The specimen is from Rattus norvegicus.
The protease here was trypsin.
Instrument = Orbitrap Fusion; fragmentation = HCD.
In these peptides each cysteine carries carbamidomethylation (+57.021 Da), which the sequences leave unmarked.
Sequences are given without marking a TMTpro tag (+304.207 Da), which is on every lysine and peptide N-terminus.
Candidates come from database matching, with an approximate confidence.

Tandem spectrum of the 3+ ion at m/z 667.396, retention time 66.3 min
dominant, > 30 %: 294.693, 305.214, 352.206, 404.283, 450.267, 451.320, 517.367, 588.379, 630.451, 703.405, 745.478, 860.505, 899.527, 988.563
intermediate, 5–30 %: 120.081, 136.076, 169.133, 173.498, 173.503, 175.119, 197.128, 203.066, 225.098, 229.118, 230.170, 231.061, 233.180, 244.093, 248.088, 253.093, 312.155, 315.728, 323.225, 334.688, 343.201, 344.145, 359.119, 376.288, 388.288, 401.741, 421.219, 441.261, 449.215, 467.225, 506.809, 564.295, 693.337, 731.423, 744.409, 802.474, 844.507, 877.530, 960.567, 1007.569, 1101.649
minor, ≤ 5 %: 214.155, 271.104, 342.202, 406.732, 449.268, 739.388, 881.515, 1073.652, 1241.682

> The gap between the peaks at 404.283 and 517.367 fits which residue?
Delta = 113.084; match: leucine or isoleucine (L/I) (residue mass 113.084).

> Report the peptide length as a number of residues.
It contains 12 residues.

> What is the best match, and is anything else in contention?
{"VIIDDQLPVDHK": "99%"}

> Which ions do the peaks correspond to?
[(451.32, "y1"), (588.38, "y2"), (294.69, "y2 2+"), (703.41, "y3"), (352.21, "y3 2+"), (802.47, "y4"), (401.74, "y4 2+"), (899.53, "y5"), (450.27, "y5 2+"), (506.81, "y6 2+"), (404.28, "b1"), (517.37, "b2"), (630.45, "b3"), (745.48, "b4"), (860.51, "b5"), (988.56, "b6"), (1101.65, "b7"), (343.20, "y3-H2O 2+"), (881.52, "y5-H2O"), (441.26, "y5-H2O 2+"), (376.29, "a1"), (960.57, "a6"), (1073.65, "a7"), (169.13, "internal PV-CO"), (197.13, "internal PV"), (203.07, "internal DD-CO"), (225.10, "internal DH-CO"), (229.12, "internal ID"), (231.06, "internal DD"), (244.09, "internal DQ"), (253.09, "internal DH"), (312.16, "internal PVD"), (342.20, "internal IID"), (344.15, "internal IDD"), (359.12, "internal DDQ"), (449.22, "internal PVDH"), (305.21, "intact tag")]

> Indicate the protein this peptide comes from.
Calpain-7 (Capn7, Q499T5), residues 345 to 356.

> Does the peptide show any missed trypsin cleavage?
Zero.